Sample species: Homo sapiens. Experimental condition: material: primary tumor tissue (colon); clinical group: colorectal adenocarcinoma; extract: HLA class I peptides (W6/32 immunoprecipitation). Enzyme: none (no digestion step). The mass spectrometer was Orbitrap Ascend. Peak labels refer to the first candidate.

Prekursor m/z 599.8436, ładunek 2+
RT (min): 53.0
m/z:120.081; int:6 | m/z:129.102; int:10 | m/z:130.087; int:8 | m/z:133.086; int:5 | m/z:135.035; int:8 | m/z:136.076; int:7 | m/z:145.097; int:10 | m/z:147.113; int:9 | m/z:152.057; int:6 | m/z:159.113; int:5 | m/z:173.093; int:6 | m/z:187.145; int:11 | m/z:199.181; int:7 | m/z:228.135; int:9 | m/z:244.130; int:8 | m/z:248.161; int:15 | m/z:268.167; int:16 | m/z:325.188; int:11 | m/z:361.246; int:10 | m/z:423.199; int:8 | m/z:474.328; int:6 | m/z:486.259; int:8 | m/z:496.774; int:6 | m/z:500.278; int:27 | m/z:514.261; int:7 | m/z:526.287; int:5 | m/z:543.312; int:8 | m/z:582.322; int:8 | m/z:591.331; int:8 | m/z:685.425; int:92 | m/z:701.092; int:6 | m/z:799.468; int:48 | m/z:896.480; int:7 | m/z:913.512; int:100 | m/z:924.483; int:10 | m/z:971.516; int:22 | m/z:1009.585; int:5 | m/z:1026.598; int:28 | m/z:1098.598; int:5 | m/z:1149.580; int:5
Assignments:
ion	m/z
y1-18	129.10
y1-17	130.09
a2	145.10
y1	147.11
b2	173.09
internal IN	228.14
y2	248.16
b3-18	268.17
internal PNL	325.19
y3	361.25
y4	474.33
b5	514.26
precursor-17^2+	591.33
y6	685.43
y7	799.47
y8-17	896.48
y8	913.51
y9	1026.60
Hits:
1) ATINNPNLLTK (99%)
PTMs: none
Calculated mass: 1197.6717 Da
Matched intensity: 68%
Cleavages seen: 8 of 10
Protein match: Probable ATP-dependent RNA helicase DDX60-like (DDX60L, Q5H9U9)
Location: 899-909
Residues whose order the peaks leave open: A1-T2, P6-N7